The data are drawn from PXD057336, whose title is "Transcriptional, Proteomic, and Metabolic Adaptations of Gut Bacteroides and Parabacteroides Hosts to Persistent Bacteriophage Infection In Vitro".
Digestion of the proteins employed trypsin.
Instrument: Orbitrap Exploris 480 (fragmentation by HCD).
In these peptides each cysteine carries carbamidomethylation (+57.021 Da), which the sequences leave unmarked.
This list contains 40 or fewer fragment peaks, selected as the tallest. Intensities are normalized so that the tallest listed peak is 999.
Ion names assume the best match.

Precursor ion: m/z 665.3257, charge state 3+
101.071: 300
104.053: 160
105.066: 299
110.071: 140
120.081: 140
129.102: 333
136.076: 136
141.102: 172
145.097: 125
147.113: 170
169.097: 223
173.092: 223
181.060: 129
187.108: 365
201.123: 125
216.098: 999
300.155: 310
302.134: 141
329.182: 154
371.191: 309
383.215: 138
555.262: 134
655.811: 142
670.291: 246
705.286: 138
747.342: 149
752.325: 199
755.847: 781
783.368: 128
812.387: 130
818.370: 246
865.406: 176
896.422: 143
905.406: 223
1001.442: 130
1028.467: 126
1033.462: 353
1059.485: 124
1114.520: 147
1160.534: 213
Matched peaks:
y3 +HAR: 383.215
y5 +GD: 555.262
y6 +N(deam): 670.291
y7 +L: 783.368
y14++: 755.847
y15++ +L: 812.387
b3 +ADI: 300.155
b4 +A: 371.191
Imm-Q: 101.071
Imm-H: 110.071
Candidates, best first: {"ADIALPSATQNELN(deam)GDHAR": 0.90}
Molecular formula: C82H132N26O32
Calculated monoisotopic mass: 1992.9501 Da
Precursor error: +2.6 ppm
Bonds covered: 7 of 18
Measured neutral mass: 1992.955 Da